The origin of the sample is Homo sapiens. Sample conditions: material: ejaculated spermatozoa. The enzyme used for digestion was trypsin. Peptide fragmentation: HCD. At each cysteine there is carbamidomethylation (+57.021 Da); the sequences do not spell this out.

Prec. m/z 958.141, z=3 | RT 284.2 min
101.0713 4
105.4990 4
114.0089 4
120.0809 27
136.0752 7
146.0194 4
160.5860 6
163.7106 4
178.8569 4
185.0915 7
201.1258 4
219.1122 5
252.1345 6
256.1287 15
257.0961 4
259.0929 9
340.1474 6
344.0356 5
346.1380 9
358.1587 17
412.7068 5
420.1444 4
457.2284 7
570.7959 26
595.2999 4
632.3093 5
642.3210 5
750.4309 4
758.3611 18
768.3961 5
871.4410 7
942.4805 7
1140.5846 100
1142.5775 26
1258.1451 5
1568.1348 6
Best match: EEVVSELGN(deam)GIAAFESVPTAIYCFLR
ID confidence: 90%
Modified residues: deamidation on N9 | Chemical formula: C129H198N30O42S | Protein match: ADP-ribosylhydrolase ARH3 (ADPRS, Q9NX46) | Position in protein: 261-286 | Organism: Homo sapiens | Observed mass: 2871.401 Da | Residues the ladder does not order: S5-V17, P18-T19, C23-R26
Fragment annotation:
101.0713 4 none
105.4990 4 none
114.0089 4 none
120.0809 27 Imm-F
136.0752 7 Imm-Y
146.0194 4 none
160.5860 6 none
163.7106 4 none
178.8569 4 none
185.0915 7 none
201.1258 4 none
219.1122 5 internal AF
252.1345 6 none
256.1287 15 none
257.0961 4 none
259.0929 9 b2
340.1474 6 b3-H2O
344.0356 5 none
346.1380 9 none
358.1587 17 b3
412.7068 5 none
420.1444 4 none
457.2284 7 b4
570.7959 26 y9++
595.2999 4 y4
632.3093 5 none
642.3210 5 none
750.4309 4 none
758.3611 18 y5
768.3961 5 none
871.4410 7 y6
942.4805 7 y7
1140.5846 100 y9
1142.5775 26 none
1258.1451 5 y23++
1568.1348 6 none